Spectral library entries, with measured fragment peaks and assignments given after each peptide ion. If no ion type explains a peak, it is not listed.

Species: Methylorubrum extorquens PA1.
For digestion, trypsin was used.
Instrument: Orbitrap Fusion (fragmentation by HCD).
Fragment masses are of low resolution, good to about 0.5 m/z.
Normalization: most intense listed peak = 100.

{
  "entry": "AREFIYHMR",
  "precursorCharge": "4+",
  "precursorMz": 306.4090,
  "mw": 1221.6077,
  "mass_to_charge": [120.16, 136.14, 175.10, 211.11, 222.18, 228.10, 303.72, 329.21, 357.20, 443.20, 444.13, 606.33],
  "i": [100.0, 62.0, 49.4, 51.5, 60.8, 27.0, 18.5, 14.6, 14.6, 49.6, 16.0, 26.7],
  "label": ["Imm-F", "Imm-Y", "y1", "b2-NH3", "y3^2", "b2", "y4^2", "a3", "b3", "y3", "y3 13C", "y4"]
}
Estimated probability: 0.98

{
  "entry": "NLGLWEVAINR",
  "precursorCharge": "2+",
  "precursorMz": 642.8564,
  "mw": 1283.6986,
  "mass_to_charge": [159.13, 175.15, 200.12, 228.13, 285.01, 370.27, 398.30, 473.22, 572.44, 584.31, 701.45, 887.51, 888.53, 1000.71, 1057.68, 1058.70],
  "i": [16.4, 15.7, 76.3, 92.5, 83.6, 17.0, 14.1, 35.2, 37.5, 13.6, 68.1, 100.0, 44.5, 16.6, 56.6, 30.6],
  "label": ["Imm-W", "y1", "a2", "b2", "b3", "a4", "b4", "y4", "y5", "b5", "y6", "y7", "y7 13C", "y8", "y9", "y9 13C"]
}
Estimated probability: 0.99

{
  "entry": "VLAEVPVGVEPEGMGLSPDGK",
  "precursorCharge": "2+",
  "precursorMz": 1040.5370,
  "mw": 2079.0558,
  "mass_to_charge": [185.20, 204.23, 213.25, 267.24, 284.18, 385.28, 399.19, 413.18, 414.23, 416.14, 484.37, 494.27, 503.21, 512.37, 708.57, 765.45, 785.04, 834.49, 1031.90, 1087.59, 1088.47, 1216.68, 1315.56, 1372.73, 1568.85, 1569.72],
  "i": [15.4, 14.4, 21.9, 12.2, 19.5, 30.3, 21.5, 100.0, 10.9, 18.8, 30.5, 10.5, 10.2, 52.2, 9.2, 12.2, 50.4, 10.8, 14.9, 21.9, 13.8, 10.6, 8.4, 15.8, 35.2, 9.7],
  "label": ["a2", "y2", "b2", "b3-NH3", "b3", "a4", "y4-NH3", "b4", "b4 13C", "y4", "a5", "b5-H2O", "y5", "b5", "b7", "b8", "y16^2", "y17^2", "p-H2O^2", "y11", "y11 13C", "y12", "y13", "y14", "y16", "y16 13C"]
}
Estimated probability: 0.99